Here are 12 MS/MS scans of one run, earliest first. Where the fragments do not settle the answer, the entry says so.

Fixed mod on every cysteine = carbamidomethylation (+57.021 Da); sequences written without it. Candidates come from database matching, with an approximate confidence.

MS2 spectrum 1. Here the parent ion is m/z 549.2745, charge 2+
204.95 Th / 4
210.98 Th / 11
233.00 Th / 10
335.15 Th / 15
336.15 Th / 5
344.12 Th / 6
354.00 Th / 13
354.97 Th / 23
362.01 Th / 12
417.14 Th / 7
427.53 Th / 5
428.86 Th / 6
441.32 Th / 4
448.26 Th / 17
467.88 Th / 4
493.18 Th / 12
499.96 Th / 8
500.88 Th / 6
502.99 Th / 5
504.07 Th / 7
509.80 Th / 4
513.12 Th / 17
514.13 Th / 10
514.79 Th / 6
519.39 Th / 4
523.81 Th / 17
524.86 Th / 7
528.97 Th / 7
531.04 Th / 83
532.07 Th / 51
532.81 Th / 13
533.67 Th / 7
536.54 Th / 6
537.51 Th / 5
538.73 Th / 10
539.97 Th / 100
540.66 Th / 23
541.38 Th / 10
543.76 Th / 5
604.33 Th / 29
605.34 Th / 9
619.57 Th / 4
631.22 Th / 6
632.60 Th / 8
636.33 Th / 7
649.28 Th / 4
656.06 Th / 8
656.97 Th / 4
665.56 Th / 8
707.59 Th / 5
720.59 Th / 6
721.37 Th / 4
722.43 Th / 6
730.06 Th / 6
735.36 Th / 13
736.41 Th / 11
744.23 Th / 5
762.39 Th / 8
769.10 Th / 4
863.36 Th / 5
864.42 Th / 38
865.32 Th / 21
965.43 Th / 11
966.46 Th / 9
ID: MTEMGVITSK selected as M+1
Confidence: 0.99
Next best: none found
Peaks accounted for: 233.00 b2, 335.15 y3, 344.12 b3-H2O, 362.01 b3, 448.26 y4, 493.18 b4, 539.97 parent-H2O++, 604.33 y6, 605.34 y6 13C, 631.22 b6-H2O, 649.28 b6, 735.36 y7, 744.23 b7-H2O, 762.39 b7, 863.36 b8, 864.42 y8, 865.32 y8 13C, 965.43 y9

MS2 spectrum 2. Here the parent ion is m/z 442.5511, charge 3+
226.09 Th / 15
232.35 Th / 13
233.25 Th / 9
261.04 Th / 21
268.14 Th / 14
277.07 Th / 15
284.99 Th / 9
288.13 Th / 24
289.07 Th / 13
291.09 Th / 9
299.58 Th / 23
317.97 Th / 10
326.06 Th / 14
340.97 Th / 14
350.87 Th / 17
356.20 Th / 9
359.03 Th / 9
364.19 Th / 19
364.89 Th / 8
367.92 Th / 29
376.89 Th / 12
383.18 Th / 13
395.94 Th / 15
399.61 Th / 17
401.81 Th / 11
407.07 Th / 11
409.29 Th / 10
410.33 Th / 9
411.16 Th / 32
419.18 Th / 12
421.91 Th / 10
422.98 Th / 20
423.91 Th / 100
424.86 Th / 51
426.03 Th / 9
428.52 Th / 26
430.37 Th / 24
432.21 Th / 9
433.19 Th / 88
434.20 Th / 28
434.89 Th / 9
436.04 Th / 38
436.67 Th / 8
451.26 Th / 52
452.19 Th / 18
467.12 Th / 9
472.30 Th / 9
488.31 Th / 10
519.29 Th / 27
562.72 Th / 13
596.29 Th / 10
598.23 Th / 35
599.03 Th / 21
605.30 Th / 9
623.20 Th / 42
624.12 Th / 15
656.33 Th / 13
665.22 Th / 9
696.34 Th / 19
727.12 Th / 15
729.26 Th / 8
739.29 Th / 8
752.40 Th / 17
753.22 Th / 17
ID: SIHEEMFYLR selected as M+1
Confidence: 0.80
Next best: none found
Peaks accounted for: 288.13 y2, 364.19 b6++, 433.19 y3-H2O, 434.20 y3-H2O 13C, 451.26 y3, 452.19 y3 13C, 467.12 b4, 519.29 b8++, 562.72 y8++, 596.29 b5, 598.23 y4, 727.12 b6, 729.26 y5

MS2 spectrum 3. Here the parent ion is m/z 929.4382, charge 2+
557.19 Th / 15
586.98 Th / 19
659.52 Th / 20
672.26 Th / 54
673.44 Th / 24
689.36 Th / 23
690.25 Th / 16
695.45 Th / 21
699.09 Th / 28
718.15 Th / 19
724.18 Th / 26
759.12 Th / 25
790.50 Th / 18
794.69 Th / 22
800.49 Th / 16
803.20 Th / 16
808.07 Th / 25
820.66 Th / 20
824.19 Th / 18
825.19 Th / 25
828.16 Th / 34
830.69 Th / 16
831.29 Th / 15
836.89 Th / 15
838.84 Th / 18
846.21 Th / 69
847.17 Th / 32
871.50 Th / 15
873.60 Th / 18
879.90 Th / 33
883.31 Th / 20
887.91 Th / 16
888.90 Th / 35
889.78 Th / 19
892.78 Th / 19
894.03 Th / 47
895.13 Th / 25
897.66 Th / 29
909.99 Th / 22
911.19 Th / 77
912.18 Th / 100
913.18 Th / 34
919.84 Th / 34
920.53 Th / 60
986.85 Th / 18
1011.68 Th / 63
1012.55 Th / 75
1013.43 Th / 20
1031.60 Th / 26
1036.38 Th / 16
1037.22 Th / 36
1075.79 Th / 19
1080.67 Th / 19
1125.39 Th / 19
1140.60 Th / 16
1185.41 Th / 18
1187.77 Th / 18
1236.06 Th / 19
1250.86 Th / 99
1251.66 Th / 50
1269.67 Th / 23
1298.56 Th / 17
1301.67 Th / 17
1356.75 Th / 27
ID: EIEETDEPEIDPEAIK selected as M+1
Confidence: 0.65
Next best: none found
Peaks accounted for: 557.19 y5, 672.26 y6, 673.44 y6 13C, 689.36 a6, 808.07 y14++, 846.21 b7, 847.17 b7 13C, 919.84 parent-H2O++, 1011.68 y9, 1140.60 y10, 1185.41 b10, 1356.75 y12

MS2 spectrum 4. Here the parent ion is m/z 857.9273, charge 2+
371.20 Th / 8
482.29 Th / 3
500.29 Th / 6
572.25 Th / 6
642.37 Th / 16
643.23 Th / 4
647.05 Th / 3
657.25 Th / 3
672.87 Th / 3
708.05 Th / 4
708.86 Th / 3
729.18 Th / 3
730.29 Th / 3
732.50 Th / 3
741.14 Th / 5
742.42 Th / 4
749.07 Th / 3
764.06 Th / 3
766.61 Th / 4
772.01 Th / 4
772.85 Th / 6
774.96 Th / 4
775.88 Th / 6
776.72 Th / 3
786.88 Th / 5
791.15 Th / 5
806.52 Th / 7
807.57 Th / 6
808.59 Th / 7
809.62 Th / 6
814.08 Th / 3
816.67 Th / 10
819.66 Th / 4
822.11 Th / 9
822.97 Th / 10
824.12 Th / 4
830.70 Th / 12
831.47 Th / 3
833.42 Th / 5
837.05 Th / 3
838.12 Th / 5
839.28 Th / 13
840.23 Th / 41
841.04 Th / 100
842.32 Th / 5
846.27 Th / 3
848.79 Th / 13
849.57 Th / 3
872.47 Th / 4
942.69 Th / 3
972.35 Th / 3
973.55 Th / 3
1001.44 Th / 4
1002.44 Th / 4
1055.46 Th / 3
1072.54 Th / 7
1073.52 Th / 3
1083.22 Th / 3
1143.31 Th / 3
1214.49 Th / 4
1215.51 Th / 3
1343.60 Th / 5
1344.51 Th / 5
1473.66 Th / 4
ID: LQQDDIEMVAAEPVR selected as M+1
Confidence: 0.99
Next best: none found
Peaks accounted for: 371.20 y3, 482.29 y4-H2O, 500.29 y4, 572.25 a5, 642.37 y6, 643.23 y6 13C, 842.32 b7, 872.47 y8, 1001.44 y9, 1055.46 b9-NH3, 1072.54 b9, 1073.52 b9 13C, 1214.49 b11, 1215.51 b11 13C, 1343.60 b12, 1344.51 b12 13C

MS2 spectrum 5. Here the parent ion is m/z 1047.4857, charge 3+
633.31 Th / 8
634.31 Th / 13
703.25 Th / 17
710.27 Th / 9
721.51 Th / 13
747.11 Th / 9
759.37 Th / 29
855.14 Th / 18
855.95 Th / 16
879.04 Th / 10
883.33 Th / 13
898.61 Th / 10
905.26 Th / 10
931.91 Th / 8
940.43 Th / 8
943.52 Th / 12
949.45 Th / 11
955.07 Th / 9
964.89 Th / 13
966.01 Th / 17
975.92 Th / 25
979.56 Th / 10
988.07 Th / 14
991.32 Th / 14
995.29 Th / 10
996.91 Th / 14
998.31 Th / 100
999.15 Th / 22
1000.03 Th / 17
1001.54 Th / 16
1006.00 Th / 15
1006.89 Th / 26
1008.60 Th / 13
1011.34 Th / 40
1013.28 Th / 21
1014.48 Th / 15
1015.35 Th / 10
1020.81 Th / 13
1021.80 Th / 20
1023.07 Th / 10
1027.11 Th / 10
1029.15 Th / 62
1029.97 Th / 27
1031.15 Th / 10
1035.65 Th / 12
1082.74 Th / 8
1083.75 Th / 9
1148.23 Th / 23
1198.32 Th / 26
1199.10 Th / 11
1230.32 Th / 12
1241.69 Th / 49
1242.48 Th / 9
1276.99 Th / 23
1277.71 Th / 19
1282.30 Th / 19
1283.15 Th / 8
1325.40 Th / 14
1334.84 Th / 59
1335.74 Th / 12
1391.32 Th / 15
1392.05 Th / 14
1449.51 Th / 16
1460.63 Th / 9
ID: AATDIDASTEYNMEDALLNDETRQPLSR selected as M+1
Confidence: 0.80
Next best: none found
Peaks accounted for: 879.04 y15++, 1001.54 y17++, 1011.34 b19-H2O++, 1082.74 y18++, 1198.32 y20++, 1241.69 y21++, 1334.84 y23++ or b24++, 1391.32 y24++

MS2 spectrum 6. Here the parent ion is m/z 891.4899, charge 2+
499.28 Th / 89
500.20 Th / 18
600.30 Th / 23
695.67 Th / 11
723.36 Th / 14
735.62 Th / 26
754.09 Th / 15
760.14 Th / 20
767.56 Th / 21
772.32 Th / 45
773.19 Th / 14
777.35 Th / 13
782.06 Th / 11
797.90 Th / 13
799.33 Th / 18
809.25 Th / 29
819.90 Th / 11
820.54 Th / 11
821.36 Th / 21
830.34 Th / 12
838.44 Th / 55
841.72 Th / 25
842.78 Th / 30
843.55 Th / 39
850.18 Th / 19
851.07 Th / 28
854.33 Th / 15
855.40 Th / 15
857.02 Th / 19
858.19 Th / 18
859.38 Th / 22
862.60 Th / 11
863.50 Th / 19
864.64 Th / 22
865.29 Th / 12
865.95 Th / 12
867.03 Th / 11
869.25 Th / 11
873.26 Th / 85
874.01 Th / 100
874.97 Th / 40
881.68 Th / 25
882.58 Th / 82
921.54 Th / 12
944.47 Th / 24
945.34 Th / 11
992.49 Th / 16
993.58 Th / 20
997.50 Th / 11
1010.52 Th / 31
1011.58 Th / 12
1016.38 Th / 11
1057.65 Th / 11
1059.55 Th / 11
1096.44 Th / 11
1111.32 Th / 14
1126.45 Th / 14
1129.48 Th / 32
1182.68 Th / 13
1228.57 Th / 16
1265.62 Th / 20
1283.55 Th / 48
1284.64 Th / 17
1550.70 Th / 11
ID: VLLDIVNATAN(+0.98)GTPGLGR
Confidence: 0.95
Next best: none found
Mass error: -1.7 ppm
Peaks accounted for: 499.28 y5, 500.20 y5 13C, 600.30 y6, 767.56 b7, 772.32 y8, 773.19 y8 13C, 821.36 b8-NH3, 838.44 b8, 843.55 y9, 882.58 parent-H2O++, 921.54 b9-H2O, 944.47 y10, 945.34 y10 13C, 992.49 b10-H2O, 993.58 b10-NH3, 997.50 y11-H2O, 1010.52 b10, 1011.58 b10 13C, 1129.48 y12, 1182.68 b12, 1228.57 y13, 1265.62 b13-H2O, 1283.55 b13, 1284.64 b13 13C, 1550.70 b16

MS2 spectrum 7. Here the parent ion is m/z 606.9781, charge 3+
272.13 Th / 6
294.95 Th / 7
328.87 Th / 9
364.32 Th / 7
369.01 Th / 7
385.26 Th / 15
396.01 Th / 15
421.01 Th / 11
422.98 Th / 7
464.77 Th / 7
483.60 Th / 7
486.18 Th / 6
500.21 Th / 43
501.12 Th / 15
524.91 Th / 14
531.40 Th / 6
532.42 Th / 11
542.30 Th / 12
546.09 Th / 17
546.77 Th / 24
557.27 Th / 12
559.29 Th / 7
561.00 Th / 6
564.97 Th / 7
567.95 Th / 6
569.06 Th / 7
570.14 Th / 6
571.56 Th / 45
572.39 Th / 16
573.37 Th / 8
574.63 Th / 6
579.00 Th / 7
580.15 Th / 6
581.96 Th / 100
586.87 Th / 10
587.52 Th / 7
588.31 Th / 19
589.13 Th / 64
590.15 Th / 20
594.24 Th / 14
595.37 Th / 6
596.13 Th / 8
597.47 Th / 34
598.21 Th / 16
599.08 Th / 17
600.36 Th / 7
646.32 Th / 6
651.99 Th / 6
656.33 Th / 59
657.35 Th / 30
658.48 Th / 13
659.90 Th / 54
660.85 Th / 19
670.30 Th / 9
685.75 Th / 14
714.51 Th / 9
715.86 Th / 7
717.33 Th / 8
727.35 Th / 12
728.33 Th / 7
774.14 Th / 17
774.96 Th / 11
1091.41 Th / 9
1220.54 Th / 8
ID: GFSVLQACEVAGVDIPR selected as M+1
Confidence: 0.99
Next best: none found
Peaks accounted for: 272.13 y2, 328.87 y6++, 364.32 y7++, 385.26 y3, 486.18 b5-H2O, 500.21 y4, 501.12 y4 13C, 546.09 b10++, 581.96 b11++, 594.24 y11++, 656.33 y6, 657.35 y6 13C, 659.90 b13++, 714.51 y13++, 717.33 b14++, 727.35 y7, 728.33 y7 13C, 774.14 b15++, 1091.41 b10

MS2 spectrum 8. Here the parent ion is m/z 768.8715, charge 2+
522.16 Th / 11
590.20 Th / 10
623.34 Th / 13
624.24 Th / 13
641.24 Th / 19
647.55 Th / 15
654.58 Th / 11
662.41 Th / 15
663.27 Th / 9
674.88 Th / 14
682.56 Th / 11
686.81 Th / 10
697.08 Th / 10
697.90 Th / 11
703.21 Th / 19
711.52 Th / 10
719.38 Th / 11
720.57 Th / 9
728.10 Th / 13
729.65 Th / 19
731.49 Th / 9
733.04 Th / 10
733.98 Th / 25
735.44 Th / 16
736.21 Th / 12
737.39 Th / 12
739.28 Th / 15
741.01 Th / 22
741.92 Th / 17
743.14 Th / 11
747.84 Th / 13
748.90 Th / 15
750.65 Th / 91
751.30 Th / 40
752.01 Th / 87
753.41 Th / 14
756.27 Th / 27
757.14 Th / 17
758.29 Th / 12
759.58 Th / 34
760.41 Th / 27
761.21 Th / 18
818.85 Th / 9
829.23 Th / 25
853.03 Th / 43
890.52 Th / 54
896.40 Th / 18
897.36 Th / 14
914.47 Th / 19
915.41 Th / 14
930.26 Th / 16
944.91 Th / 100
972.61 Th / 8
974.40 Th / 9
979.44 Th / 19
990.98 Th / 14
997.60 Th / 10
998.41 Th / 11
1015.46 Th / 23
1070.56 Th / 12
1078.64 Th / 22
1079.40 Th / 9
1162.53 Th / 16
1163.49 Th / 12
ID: IVNAGGECLTFDQL
Confidence: 0.90
Next best: none found
Mass error: -0.4 ppm
Peaks accounted for: 522.16 y4, 623.34 y5 or b7-H2O, 624.24 b7-NH3, 641.24 b7, 719.38 y6-NH3, 759.58 parent-H2O++, 896.40 y7, 914.47 b9, 915.41 b9 13C, 998.41 b10-NH3, 1015.46 b10, 1162.53 b11, 1163.49 b11 13C

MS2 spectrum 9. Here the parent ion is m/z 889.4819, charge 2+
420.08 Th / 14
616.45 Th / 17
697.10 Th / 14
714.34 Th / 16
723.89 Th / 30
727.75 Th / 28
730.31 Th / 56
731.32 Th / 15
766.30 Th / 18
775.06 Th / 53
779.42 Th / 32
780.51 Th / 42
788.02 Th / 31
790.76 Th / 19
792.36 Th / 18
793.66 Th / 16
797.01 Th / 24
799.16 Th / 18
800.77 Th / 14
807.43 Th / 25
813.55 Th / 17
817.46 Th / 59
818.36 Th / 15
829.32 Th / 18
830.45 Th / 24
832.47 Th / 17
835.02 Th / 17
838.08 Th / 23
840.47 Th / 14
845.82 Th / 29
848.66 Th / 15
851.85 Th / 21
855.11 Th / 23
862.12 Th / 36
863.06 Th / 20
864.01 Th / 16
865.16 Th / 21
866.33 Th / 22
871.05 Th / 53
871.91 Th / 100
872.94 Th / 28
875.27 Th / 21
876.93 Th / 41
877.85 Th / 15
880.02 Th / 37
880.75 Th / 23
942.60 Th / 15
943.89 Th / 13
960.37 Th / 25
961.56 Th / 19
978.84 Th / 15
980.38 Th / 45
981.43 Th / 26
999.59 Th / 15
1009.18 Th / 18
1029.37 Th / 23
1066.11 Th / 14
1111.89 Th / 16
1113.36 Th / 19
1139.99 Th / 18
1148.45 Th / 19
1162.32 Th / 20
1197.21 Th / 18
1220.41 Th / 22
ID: VIEALASLYSNPVLCK selected as M+1
Confidence: 0.45
Next best: none found
Peaks accounted for: 420.08 y3, 616.45 y5, 730.31 y6, 731.32 y6 13C, 779.42 b8-H2O, 817.46 y7, 818.36 y7 13C, 880.02 parent-H2O++, 960.37 b9, 961.56 b9 13C, 980.38 y8, 981.43 y8 13C

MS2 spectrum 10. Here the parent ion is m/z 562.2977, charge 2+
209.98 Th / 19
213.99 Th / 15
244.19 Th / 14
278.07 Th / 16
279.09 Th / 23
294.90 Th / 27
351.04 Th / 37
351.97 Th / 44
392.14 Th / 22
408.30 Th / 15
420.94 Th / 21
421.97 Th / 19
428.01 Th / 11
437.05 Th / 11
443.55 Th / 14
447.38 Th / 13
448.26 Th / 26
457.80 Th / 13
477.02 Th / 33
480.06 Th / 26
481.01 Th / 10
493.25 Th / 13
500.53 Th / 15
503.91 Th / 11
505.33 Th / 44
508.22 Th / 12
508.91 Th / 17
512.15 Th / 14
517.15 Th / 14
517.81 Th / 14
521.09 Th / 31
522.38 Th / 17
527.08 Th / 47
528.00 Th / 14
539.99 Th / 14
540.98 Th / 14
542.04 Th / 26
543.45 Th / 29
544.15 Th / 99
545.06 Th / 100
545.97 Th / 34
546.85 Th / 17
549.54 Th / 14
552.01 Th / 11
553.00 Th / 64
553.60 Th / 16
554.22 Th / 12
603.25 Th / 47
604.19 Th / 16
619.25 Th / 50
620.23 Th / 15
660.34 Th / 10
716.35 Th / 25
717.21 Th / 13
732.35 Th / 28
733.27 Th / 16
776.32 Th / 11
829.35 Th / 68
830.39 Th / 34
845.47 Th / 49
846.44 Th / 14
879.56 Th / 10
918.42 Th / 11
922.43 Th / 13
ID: EAFDVLGLMK selected as M+1
Confidence: 0.35
Next best: FMIIPDM(+15.99)LK (0.35)
More than one sequence is compatible with the scan.
Peaks accounted for for the leading candidate: 278.07 y2, 448.26 y4, 553.00 parent-H2O++, 660.34 y6, 732.35 b7, 733.27 b7 13C, 845.47 b8, 846.44 b8 13C, 922.43 y8

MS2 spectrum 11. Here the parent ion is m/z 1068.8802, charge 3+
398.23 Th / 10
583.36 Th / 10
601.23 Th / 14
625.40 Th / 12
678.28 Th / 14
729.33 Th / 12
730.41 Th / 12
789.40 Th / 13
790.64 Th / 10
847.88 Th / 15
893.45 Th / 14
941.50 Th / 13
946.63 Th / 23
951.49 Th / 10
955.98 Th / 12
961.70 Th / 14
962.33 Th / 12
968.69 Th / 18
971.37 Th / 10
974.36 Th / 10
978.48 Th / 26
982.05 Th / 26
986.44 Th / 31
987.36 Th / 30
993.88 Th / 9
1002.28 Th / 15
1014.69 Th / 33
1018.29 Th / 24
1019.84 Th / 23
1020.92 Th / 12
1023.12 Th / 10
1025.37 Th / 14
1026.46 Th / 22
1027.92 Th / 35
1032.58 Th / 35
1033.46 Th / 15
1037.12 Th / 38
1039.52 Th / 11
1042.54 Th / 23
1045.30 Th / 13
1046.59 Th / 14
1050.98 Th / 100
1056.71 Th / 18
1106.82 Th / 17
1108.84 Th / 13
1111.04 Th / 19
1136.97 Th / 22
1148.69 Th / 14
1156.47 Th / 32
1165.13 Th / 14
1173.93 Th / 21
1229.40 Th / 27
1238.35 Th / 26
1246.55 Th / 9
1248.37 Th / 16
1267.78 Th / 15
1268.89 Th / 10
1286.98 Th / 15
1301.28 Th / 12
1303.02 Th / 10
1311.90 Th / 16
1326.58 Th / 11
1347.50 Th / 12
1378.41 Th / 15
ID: GSILSM(+15.99)PGGDIPPGGEYIQAAALVSQPALYSK selected as M+1
Confidence: 0.35
Next best: none found
Peaks accounted for: 678.28 y6, 789.40 y7-NH3, 893.45 y8, 1014.69 b21++, 1026.46 b11-H2O, 1106.82 b23++, 1136.97 y22++, 1156.47 b24++

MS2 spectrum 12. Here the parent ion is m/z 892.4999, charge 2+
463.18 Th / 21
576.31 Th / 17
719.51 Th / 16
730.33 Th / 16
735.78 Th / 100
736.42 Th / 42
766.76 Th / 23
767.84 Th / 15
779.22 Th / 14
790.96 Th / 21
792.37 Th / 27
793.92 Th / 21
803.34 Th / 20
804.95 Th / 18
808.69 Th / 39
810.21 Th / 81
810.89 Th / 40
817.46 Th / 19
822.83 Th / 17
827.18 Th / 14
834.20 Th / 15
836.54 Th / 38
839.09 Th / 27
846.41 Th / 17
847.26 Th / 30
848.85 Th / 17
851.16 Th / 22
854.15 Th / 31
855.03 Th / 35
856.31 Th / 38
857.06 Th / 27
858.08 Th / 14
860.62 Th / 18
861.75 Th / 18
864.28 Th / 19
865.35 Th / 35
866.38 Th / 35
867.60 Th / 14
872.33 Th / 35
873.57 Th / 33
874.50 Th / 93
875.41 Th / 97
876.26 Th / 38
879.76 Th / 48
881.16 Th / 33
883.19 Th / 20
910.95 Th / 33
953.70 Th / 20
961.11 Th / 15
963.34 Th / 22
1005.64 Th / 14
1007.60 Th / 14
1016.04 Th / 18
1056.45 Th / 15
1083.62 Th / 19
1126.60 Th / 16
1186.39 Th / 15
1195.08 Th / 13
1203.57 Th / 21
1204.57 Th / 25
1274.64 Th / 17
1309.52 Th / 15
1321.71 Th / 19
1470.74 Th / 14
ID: SLLPVAGDDLLNLPLPH
Confidence: 0.55
Next best: none found
Peaks accounted for: 463.18 y4, 576.31 y5, 735.78 y14++, 792.37 y15++, 803.34 y7, 1203.57 y11, 1274.64 y12, 1321.71 b13, 1470.74 y14

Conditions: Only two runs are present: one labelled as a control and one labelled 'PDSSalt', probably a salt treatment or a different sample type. Digest: trypsin. The technique used to fragment the peptides was CID. The fragment scans are low resolution (about ±0.5 m/z).